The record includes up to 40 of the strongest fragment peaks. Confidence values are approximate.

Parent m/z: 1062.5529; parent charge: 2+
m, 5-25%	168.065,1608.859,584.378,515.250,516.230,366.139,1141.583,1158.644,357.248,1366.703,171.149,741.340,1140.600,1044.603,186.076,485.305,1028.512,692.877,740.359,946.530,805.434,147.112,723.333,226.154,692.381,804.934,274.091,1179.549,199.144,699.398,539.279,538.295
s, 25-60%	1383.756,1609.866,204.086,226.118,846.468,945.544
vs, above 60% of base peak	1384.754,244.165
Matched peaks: [(147.11, "y1"), (171.15, "a2"), (199.14, "b2"), (226.12, "internal PQ"), (226.15, "y2-18"), (244.17, "y2"), (357.25, "y3"), (485.31, "y4"), (515.25, "b5"), (538.30, "internal PQNVV"), (584.38, "y5"), (692.38, "y12^2+"), (692.88, "y12^2+ iso1"), (699.40, "y6"), (723.33, "b7-18"), (741.34, "b7"), (805.43, "y14^2+"), (846.47, "y7"), (945.54, "y8"), (1044.60, "y9"), (1158.64, "y10"), (1179.55, "b11"), (1383.76, "y12"), (1384.75, "y12 iso1"), (1609.87, "y14")]
Call: VVN[Deamidated]NSPQ[Deamidated]PQNVVFDVQIPK
Est. probability: 30%
Not ruled out: VVNN[Deamidated]SPQ[Deamidated]PQNVVFDVQIPK 25%; VVN[Deamidated]NSPQPQ[Deamidated]NVVFDVQIPK 20%; VVNN[Deamidated]SPQPQ[Deamidated]NVVFDVQIPK 15%
Too few site-determining ions to place the modification firmly.
Source protein: Inter-alpha-trypsin inhibitor heavy chain H2 (ITIH2, P19823)

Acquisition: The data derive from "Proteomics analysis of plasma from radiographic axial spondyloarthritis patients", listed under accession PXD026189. Species: Homo sapiens. Cleaved with trypsin. Tandem mass spectra were obtained on Q Exactive HF.